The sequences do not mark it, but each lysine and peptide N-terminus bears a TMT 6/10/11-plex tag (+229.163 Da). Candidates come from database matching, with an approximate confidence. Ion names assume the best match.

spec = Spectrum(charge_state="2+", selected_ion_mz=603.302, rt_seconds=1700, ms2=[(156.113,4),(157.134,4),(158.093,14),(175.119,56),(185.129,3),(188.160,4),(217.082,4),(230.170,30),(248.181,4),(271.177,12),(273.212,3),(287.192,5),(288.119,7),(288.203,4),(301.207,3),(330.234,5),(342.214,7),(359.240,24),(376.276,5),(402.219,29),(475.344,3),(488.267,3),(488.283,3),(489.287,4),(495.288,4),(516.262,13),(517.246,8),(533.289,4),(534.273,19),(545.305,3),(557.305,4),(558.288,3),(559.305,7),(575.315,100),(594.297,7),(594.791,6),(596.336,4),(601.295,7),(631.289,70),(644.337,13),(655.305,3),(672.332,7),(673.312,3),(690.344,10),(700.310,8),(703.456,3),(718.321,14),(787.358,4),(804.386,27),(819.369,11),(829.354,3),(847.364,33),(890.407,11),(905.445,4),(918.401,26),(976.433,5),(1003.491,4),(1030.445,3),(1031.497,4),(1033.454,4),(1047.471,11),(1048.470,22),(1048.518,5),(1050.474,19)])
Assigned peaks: 575.315 -> y5+ | 631.289 -> b4+ | 175.119 -> y1+ | 847.364 -> b6+ | 230.170 -> cleaved tag | 402.219 -> b2+ | 804.386 -> y7+ | 918.401 -> b7+ | 359.240 -> y3+ | 718.321 -> b5+ | 158.093 -> y1-NH3+ | 516.262 -> b3+ | 271.177 -> y2-NH3+ | 819.369 -> a6+ | 890.407 -> a7+ | 690.344 -> y6+ | 700.310 -> b5-H2O+ | 288.119 -> internal SEA | 672.332 -> y6-H2O+ | 594.297 -> prec-H2O++ | 342.214 -> y3-NH3+ | 594.791 -> prec-NH3++ | 287.192 -> b1+ | 787.358 -> y7-NH3+ | 157.134 -> internal AL-CO | 557.305 -> y5-H2O+ | 288.203 -> y2+ | 217.082 -> internal SE | 185.129 -> internal AL | 673.312 -> y6-NH3+ | 488.267 -> a3+ | 829.354 -> b6-H2O+ | 488.283 -> y4+ | 558.288 -> y5-NH3+
Sequence: GDNDSEALR (99%)
Mods: only the fixed ones; Molecular formula: C45[13C]4H81N14[15N]O20; Theoretical neutral mass: 1204.5887 Da; Share of listed intensity explained: 75%; Bond coverage: 8 of 8; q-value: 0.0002; From protein: MICOS complex subunit Mic60 (Mitofilin, P91928); Order not shown by the fragments: none

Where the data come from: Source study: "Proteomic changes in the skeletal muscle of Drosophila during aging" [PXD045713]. The analysed material came from Drosophila melanogaster. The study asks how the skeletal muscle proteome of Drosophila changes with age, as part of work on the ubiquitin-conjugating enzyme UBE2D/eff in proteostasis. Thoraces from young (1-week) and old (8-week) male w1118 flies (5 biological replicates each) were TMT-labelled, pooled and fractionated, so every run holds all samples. Protease for the digest: trypsin. For these measurements the instrument was Orbitrap Fusion and fragmentation was done by HCD.